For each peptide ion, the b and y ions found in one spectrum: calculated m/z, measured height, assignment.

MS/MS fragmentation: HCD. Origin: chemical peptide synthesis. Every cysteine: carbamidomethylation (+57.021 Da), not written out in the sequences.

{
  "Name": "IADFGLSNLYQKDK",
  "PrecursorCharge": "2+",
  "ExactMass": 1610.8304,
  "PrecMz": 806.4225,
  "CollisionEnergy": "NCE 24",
  "ms2": [[147.113,124,"y1"],[185.128,150,"b2"],[262.140,223,"y2"],[300.155,356,"b3"],[390.235,189,"y3"],[447.224,45,"b4"],[504.245,175,"b5"],[518.293,200,"y4"],[583.314,108,"y10^2"],[617.329,199,"b6"],[656.848,999,"y11^2"],[681.357,267,"y5"],[714.362,968,"y12^2"],[733.370,42,"b13^2"],[749.880,575,"y13^2"],[794.441,143,"y6"],[818.404,93,"b8"],[908.484,188,"y7"],[931.488,95,"b9"],[995.516,695,"y8"],[1094.552,39,"b10"],[1108.600,205,"y9"],[1165.621,533,"y10"],[1222.610,82,"b11"],[1312.690,122,"y11"],[1350.705,41,"b12"],[1427.717,159,"y12"],[1465.732,96,"b13"]]
}

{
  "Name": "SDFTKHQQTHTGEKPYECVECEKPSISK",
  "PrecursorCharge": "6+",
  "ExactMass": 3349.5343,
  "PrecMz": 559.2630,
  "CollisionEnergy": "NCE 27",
  "ms2": [[147.113,265,"y1"],[203.066,999,"b2"],[234.145,214,"y2"],[266.160,206,"y5^2"],[330.208,48,"y6^2"],[347.229,29,"y3"],[350.135,44,"b3"],[358.672,34,"b6^2"],[404.191,94,"b10^3"],[422.701,32,"b7^2"],[434.261,55,"y4"],[437.874,64,"b11^3"],[446.213,44,"y11^3"],[451.182,40,"b4"],[456.881,16,"b12^3"],[474.745,176,"y8^2"],[531.314,753,"y5"],[537.254,90,"b9^2"],[539.266,220,"y9^2"],[542.594,45,"b14^3"],[575.932,141,"y14^3"],[588.800,147,"y10^2"],[605.784,219,"b10^2"],[629.299,51,"b16^3"],[656.307,122,"b11^2"],[659.409,53,"y6"],[668.815,212,"y11^2"],[672.313,35,"b17^3"],[680.652,166,"y17^3"],[714.334,222,"y18^3"],[716.336,53,"b6"],[733.337,106,"y12^2"],[749.339,67,"b13^2"],[760.021,60,"y19^3"],[801.694,95,"b20^3"],[814.868,39,"y13^2"],[863.395,96,"y14^2"],[948.482,43,"y8"]]
}

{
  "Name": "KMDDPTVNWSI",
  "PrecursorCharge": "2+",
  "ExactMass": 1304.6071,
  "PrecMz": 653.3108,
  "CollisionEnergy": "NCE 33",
  "ms2": [[132.102,384,"y1"],[219.134,652,"y2"],[375.170,128,"b3"],[405.213,76,"y3"],[490.197,551,"b4"],[544.247,97,"b9^2"],[688.297,345,"b6"],[787.365,576,"b7"],[901.408,999,"b8"],[1087.488,165,"b9"],[1174.520,83,"b10"]]
}

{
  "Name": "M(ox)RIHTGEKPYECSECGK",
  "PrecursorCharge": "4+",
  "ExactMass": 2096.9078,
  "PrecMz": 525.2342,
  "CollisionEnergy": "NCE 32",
  "ms2": [[147.113,515,"y1"],[204.134,531,"y2"],[277.647,530,"b4^2"],[328.171,266,"b5^2"],[364.165,999,"y3"],[370.639,195,"y6^2"],[410.541,89,"b10^3"],[417.228,332,"b3"],[453.556,133,"b11^3"],[485.250,160,"b8^2"],[493.208,348,"y4"],[554.287,517,"b4"],[580.240,860,"y5"],[629.266,180,"y10^2"],[722.298,498,"y12^2"],[740.270,937,"y6"],[772.821,625,"y13^2"],[867.882,205,"b14^2"],[869.313,231,"y7"],[1129.429,287,"y9"]]
}

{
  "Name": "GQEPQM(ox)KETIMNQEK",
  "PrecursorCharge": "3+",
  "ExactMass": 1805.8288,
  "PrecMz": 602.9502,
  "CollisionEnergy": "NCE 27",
  "ms2": [[147.113,32,"y1"],[186.087,373,"b2"],[276.155,12,"y2"],[315.130,154,"b3"],[325.152,11,"y5^2"],[381.694,25,"y6^2"],[404.214,7,"y3"],[472.711,47,"b8^2"],[518.257,119,"y4"],[523.235,61,"b9^2"],[560.787,28,"y9^2"],[579.777,9,"b10^2"],[634.305,27,"y10^2"],[649.297,277,"y5"],[698.334,28,"y11^2"],[746.860,999,"y12^2"],[762.381,146,"y6"],[811.382,285,"y13^2"],[863.429,131,"y7"],[875.411,9,"y14^2"],[944.414,29,"b8"],[992.472,39,"y8"],[1045.462,34,"b9"],[1158.546,9,"b10"],[1267.602,10,"y10"]]
}

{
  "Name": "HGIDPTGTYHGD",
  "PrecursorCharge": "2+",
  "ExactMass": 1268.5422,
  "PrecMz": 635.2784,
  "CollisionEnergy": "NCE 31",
  "ms2": [[195.088,774,"b2"],[328.125,999,"y3"],[423.199,924,"b4"],[491.188,266,"y4"],[540.249,336,"b10^2"],[649.258,244,"y6"],[779.368,358,"b8"],[847.358,960,"y8"],[942.432,899,"b9"],[962.385,259,"y9"],[1132.491,573,"y11"]]
}

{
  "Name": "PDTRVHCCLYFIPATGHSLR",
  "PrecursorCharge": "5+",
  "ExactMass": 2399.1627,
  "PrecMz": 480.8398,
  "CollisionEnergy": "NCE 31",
  "ms2": [[175.119,59,"y1"],[213.087,15,"b2"],[256.651,52,"y4^2"],[280.156,185,"y8^3"],[285.161,46,"y5^2"],[288.203,115,"y2"],[335.685,128,"y6^2"],[342.813,21,"b8^3"],[353.685,18,"b6^2"],[371.204,135,"y7^2"],[375.235,85,"y3"],[380.508,8,"b9^3"],[419.730,999,"y8^2"],[421.228,13,"y11^3"],[433.701,53,"b7^2"],[470.236,14,"b4"],[476.272,37,"y9^2"],[512.294,63,"y4"],[513.716,359,"b8^2"],[569.315,176,"y5"],[570.258,526,"b9^2"],[651.790,444,"b10^2"],[670.363,326,"y6"],[706.363,55,"b6"],[725.324,162,"b11^2"],[741.400,209,"y7"],[838.453,84,"y8"],[866.394,10,"b7"],[1026.424,5,"b8"],[1139.508,9,"b9"],[1302.572,12,"b10"]]
}

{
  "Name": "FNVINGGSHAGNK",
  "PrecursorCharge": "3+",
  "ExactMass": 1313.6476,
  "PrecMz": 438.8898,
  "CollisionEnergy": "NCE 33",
  "ms2": [[131.081,86,"y2^2"],[147.113,459,"y1"],[195.111,46,"y4^2"],[261.156,51,"y2"],[262.119,999,"b2"],[263.640,80,"y5^2"],[318.177,125,"y3"],[335.667,79,"y7^2"],[361.187,109,"b3"],[364.178,310,"y8^2"],[389.214,270,"y4"],[421.199,528,"y9^2"],[477.741,122,"y10^2"],[526.273,191,"y5"],[527.275,73,"y11^2"],[613.305,114,"y6"],[670.327,143,"y7"],[727.348,576,"y8"],[841.391,858,"y9"],[954.475,185,"y10"]]
}